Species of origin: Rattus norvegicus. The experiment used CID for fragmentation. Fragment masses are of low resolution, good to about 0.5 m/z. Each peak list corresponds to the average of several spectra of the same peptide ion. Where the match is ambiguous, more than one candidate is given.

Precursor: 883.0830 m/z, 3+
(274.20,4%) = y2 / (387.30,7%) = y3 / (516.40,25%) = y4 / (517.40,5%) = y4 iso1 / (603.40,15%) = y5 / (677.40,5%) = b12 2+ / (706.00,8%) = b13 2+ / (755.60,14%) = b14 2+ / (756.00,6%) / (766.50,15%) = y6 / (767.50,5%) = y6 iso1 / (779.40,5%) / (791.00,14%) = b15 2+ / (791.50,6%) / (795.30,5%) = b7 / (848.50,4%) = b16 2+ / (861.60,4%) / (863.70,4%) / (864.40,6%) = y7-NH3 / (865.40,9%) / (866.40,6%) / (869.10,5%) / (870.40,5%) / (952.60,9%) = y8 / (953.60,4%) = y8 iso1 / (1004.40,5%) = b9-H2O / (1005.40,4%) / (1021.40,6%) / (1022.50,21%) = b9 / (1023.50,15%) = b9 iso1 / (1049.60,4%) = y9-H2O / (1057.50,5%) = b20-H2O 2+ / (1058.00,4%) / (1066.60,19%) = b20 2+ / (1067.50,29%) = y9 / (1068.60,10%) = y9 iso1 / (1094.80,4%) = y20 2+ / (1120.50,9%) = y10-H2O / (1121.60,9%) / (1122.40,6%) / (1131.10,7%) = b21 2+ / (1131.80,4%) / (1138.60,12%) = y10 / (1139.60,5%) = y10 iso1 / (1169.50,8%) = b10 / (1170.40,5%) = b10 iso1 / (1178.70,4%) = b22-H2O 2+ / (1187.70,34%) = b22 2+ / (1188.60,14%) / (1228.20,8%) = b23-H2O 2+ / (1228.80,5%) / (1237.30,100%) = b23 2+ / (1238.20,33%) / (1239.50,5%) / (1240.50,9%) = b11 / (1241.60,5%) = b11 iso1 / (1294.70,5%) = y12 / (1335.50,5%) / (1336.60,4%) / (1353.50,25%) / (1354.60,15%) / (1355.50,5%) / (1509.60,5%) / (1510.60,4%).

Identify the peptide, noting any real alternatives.
EMQADGYNIFAIGVADADYSELVR
Confidence: 0.99

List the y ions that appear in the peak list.
y2, y3, y4, y5, y6, y8, y9, y10, y12 and y20.